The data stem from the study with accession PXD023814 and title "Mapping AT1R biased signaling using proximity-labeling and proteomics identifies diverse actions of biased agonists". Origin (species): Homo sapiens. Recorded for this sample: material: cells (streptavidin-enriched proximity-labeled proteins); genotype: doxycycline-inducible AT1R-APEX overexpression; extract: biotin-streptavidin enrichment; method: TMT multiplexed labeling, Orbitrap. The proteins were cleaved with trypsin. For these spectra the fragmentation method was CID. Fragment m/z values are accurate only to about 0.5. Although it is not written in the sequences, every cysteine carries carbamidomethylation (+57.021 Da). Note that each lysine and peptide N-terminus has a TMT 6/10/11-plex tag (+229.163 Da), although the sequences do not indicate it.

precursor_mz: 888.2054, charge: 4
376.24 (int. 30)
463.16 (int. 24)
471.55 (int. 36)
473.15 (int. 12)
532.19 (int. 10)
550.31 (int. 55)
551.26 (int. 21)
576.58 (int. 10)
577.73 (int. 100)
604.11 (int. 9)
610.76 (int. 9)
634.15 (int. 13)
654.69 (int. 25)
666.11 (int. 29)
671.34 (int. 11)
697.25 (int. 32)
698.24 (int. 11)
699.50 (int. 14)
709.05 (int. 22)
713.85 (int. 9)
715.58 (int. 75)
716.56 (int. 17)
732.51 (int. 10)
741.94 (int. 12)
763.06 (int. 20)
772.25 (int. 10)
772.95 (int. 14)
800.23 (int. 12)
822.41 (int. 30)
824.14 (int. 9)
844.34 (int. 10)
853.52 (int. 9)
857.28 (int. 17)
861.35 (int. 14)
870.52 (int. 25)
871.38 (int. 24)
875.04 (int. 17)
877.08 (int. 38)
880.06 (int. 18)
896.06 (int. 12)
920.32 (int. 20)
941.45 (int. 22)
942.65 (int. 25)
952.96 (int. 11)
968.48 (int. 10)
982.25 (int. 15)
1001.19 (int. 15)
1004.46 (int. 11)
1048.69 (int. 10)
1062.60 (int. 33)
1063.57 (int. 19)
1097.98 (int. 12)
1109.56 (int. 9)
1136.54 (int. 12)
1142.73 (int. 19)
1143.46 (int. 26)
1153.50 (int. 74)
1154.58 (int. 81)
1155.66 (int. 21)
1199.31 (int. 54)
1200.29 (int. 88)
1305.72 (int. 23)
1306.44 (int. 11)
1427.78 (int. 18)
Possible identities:
1. VFHYVLDNLVNVM[Oxidation]NGYCLPDPFFSSK [secure, 99%]
Theoretical neutral mass: 3548.7878 Da | Precursor error: +1.3 ppm | Matched intensity: 40% | Cleavages seen: 12 of 25 | Protein: Acetyl-CoA carboxylase 1 (ACACA, Q13085) | Location: 852-877 | Taxon: Homo sapiens
Ion assignments: [(376.24, "y1"), (463.16, "y2"), (550.31, "y3"), (551.26, "y3 13C"), (577.73, "y8 2+"), (697.25, "y4"), (698.24, "y4 13C"), (713.85, "y10 2+"), (715.58, "b10 2+"), (772.25, "b11 2+"), (844.34, "y5"), (941.45, "y6"), (952.96, "b14 2+"), (1062.60, "b16 2+"), (1136.54, "y8-NH3"), (1142.73, "b17 2+"), (1153.50, "y8"), (1199.31, "b18 2+")]